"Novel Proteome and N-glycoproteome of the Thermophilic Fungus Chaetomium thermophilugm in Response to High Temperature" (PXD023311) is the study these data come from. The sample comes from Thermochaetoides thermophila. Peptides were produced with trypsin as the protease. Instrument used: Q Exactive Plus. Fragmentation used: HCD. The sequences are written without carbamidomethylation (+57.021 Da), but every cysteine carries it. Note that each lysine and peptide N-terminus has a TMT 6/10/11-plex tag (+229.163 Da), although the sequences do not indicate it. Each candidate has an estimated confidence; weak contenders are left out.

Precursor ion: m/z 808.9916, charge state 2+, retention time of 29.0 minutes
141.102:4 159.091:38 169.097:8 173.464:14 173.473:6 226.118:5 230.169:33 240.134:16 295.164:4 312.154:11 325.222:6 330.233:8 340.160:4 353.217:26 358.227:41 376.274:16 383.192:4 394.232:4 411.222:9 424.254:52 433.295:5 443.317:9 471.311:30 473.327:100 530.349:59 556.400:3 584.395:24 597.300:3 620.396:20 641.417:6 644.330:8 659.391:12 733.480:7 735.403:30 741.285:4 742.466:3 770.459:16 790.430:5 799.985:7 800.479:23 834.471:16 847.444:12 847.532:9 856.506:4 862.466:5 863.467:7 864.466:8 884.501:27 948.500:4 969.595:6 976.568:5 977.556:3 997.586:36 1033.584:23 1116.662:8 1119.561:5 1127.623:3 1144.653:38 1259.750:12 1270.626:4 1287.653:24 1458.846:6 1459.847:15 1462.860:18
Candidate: QILGENLFPK
Confidence: secure
Also possible: none in contention
Elemental formula: C70[13C]8H127N15[15N]2O19
Monoisotopic mass: 1615.9703 Da
Cleavages seen: 9 of 9
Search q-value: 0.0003
Source protein: Polyadenylate-binding protein (CTHT_0042990, G0SAP2)
Residues: 685-694
Observed mass: 1615.969 Da
Ion assignments: y1 (376.274); y2 (473.327); y3 (620.396); y4 (733.480); y6 (976.568); y7 (1033.584); y9 (1259.750); b1 (358.227); b2 (471.311); b3 (584.395); b4 (641.417); b5 (770.459); b6 (884.501); b7 (997.586); b8 (1144.653); b8-NH3 (1127.623); a1 (330.233); a2 (443.317); a3 (556.400); a5 (742.466); a6 (856.506); a7 (969.595); a8 (1116.662); precursor-H2O++ (799.985); precursor-NH3++ (800.479); tag ion (230.169)